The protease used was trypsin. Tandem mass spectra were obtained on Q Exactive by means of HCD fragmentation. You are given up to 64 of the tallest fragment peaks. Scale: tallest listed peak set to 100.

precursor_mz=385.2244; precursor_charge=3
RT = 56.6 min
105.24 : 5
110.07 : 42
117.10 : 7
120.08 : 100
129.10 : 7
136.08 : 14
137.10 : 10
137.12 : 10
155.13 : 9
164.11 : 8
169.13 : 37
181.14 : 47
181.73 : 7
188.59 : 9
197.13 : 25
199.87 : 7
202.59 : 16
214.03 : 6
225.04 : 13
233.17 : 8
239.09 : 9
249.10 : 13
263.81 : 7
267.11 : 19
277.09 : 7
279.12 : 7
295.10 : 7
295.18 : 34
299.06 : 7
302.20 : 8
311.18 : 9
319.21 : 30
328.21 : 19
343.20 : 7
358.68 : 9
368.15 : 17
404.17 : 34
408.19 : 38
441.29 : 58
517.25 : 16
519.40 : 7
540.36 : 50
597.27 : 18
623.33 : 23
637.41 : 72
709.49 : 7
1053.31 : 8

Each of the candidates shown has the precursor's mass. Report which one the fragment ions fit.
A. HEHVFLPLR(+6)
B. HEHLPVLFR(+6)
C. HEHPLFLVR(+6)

Answer: B

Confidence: 0.99
Matched peaks: immonium H = 110.07, immonium F = 120.08, y(1)-NH3 = 164.11, internal PV-CO = 169.13, y(1) = 181.14, internal PV = 197.13, b(3) 2+ = 202.59, b(2)-H2O = 249.10, b(2) = 267.11, y(2)-NH3 = 311.18, y(5) 2+ = 319.21, y(2) = 328.21, b(3) = 404.17, y(3) = 441.29, b(4) = 517.25, y(4) = 540.36, y(5) = 637.41